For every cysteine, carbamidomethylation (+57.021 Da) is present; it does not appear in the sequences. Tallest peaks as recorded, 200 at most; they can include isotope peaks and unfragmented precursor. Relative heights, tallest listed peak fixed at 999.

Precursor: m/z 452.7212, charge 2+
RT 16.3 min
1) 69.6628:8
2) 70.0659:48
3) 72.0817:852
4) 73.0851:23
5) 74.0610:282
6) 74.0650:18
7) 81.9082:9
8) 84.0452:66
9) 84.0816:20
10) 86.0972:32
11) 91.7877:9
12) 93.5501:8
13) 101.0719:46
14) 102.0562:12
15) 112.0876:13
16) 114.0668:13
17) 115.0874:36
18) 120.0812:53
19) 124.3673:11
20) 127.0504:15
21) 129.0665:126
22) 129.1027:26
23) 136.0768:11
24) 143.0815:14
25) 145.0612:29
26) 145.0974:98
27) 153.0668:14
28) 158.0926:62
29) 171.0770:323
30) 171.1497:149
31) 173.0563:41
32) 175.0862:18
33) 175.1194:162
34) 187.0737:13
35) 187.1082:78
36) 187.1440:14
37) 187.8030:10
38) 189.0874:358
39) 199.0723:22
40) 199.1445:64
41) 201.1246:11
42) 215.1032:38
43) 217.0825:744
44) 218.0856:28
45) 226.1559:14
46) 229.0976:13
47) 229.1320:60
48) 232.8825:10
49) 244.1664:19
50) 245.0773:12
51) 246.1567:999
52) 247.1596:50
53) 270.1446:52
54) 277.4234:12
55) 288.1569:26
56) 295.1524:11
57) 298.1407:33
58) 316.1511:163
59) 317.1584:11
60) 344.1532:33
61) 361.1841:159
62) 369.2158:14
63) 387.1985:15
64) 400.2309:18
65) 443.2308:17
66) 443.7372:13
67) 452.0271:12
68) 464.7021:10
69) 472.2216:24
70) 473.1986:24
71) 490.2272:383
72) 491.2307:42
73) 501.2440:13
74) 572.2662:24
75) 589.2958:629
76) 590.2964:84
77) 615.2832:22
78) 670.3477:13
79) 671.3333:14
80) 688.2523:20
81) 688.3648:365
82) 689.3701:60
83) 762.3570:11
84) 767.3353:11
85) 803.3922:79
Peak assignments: 72.0817 immonium V, 73.0851 immonium V isotope, 74.0610 a1, 84.0452 immonium E-H2O, 102.0562 immonium E, 112.0876 immonium R-NH3, 158.0926 y1-NH3, 171.1497 internal-VV-CO, 175.1194 y1, 187.0737 internal-DA, 187.1082 internal-DV-CO, 189.0874 a2, 199.0723 b2-H2O, 199.1445 internal-VV, 215.1032 internal-DV, 217.0825 b2, 218.0856 b2 isotope, 229.1320 y2-NH3, 245.0773 internal-ED, 246.1567 y2, 247.1596 y2 isotope, 288.1569 a3, 295.1524 y5++, 298.1407 b3-H2O, 316.1511 b3, 361.1841 y3, 472.2216 y4-H2O, 473.1986 y4-NH3, 490.2272 y4, 491.2307 y4 isotope, 572.2662 y5-NH3, 589.2958 y5, 590.2964 y5 isotope, 670.3477 y6-H2O, 671.3333 y6-NH3, 688.3648 y6, 689.3701 y6 isotope, 803.3922 y7
Best match: TDVVEDAR
Reliability: confident, 99%
Elemental formula: C36H61N11O16; Precursor error: -2.1 ppm; Cleavages seen: 7 of 7; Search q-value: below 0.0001; Protein: DJ-1/PfpI domain-containing protein (FUG_LOCUS187936, A0A2H3FCQ4); Location: 176-183; Organism: Gibberella zeae

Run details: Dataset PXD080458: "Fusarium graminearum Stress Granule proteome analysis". The analysed material came from Fusarium graminearum. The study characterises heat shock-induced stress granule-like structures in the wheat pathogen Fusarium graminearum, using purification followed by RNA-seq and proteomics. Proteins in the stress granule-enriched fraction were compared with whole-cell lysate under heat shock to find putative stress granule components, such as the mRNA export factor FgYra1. Conditions of this sample: extract: stress granule-enriched fraction. Digestion: trypsin. Acquired on Q Exactive.